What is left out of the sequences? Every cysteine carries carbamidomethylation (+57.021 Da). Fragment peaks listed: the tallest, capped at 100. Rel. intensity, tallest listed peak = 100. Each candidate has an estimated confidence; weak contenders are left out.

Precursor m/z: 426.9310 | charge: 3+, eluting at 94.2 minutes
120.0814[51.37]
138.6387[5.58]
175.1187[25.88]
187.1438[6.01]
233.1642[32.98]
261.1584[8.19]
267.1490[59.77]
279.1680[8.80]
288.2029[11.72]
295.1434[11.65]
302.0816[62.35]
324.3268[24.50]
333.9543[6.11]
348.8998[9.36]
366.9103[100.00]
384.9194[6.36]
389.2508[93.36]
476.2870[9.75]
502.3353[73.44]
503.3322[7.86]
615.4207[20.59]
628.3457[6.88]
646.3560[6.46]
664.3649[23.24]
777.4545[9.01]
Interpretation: KSFITSLITLR
Estimated probability: 99%
Molecular formula: C59H103N15O16
Calculated mass: 1277.7707 Da
Mass error: +0.4 ppm
Explained intensity: 54%
Backbone bonds with an ion: 6 of 10
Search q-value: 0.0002
Stretches of unproven order: K1-I4, T5-S6
Matched peaks: 120.0814 [F immonium], 175.1187 [y1], 233.1642 [int FI-28], 261.1584 [int FI], 288.2029 [y2], 389.2508 [y3], 476.2870 [b4], 502.3353 [y4], 615.4207 [y5], 646.3560 [b6-18], 664.3649 [b6], 777.4545 [b7]

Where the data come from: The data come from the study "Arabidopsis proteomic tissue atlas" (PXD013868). The biological material was derived from Arabidopsis thaliana. Sample conditions: strain: Columbia-0; genotype: wild type. Digest: trypsin. Measured on Q Exactive HF (HCD).